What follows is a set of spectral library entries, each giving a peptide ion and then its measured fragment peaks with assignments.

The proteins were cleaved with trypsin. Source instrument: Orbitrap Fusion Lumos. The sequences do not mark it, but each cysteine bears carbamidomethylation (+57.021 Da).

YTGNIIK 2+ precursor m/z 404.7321
110.071	2	?
119.049	6	?
129.102	7	y1-18
130.086	6	y1-17
136.076	100	Y immonium
147.044	2	?
147.113	10	y1
159.077	1	int(TG)
172.071	8	int(GN)
175.086	1	?
175.119	1	?
192.102	24	?
199.180	1	?
200.139	2	int(NI-28)
202.086	4	?
207.112	2	?
228.135	2	int(NI)
237.123	12	a2
240.134	1	?
242.186	1	y2-18
257.160	5	?
260.196	14	y2
265.118	3	b2
273.119	20	int(TGN)
283.104	3	?
285.155	14	int(GNI)
341.180	3	?
358.207	10	?
368.192	3	?
373.280	3	y3
386.202	12	int(TGNI)
391.160	2	?
396.185	1	?
398.237	1	int(GNII)
436.183	2	b4
454.266	3	?
471.290	1	?
482.261	1	?
487.324	2	y4
499.285	1	?
504.250	1	?
544.345	17	y5
566.309	2	?
627.384	1	y6-18
645.392	22	y6
655.374	2	?
Chance of being right: 0.99